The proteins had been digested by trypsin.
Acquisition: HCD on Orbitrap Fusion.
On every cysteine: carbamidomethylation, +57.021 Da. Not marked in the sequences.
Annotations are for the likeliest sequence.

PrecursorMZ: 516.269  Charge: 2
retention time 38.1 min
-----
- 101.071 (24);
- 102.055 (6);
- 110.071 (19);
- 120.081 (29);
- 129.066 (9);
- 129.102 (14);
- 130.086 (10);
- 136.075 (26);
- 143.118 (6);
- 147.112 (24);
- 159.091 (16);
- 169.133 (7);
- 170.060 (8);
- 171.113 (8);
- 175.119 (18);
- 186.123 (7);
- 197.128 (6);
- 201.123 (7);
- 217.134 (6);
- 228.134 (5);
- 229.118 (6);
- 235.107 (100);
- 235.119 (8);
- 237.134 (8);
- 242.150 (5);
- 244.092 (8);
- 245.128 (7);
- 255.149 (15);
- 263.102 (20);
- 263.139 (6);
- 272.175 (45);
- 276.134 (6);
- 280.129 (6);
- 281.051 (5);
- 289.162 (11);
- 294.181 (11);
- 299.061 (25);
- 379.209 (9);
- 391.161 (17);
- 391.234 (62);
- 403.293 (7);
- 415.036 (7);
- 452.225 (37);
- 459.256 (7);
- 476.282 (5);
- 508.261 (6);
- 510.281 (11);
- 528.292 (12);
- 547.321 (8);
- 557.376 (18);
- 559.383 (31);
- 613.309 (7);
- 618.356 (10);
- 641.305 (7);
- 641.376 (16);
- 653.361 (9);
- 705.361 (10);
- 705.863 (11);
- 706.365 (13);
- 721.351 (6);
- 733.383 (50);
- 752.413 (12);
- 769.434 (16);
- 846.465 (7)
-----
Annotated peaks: y1 = 147.112; y2 = 294.181; y3 = 391.234; y4 = 528.292; y5 = 641.376; y6 = 769.434; b2 = 263.102; b3 = 391.161; b5 = 641.305; y1-H2O = 129.102; y1-NH3 = 130.086; y4-H2O = 510.281; y6-NH3 = 752.413; a2 = 235.107; a5 = 613.309; internal QLH = 379.209; immonium Q = 101.071; immonium H = 110.071; immonium F = 120.081
Match: DFQLHPFK (99%)
Modifications: none | Elemental formula: C50H70N12O12 | Theoretical neutral mass: 1030.5236 Da | Intensity explained: 44% | Cleavages seen: 6 of 7 | Neutral mass: 1030.523 Da | Order not shown by the fragments: D1-F2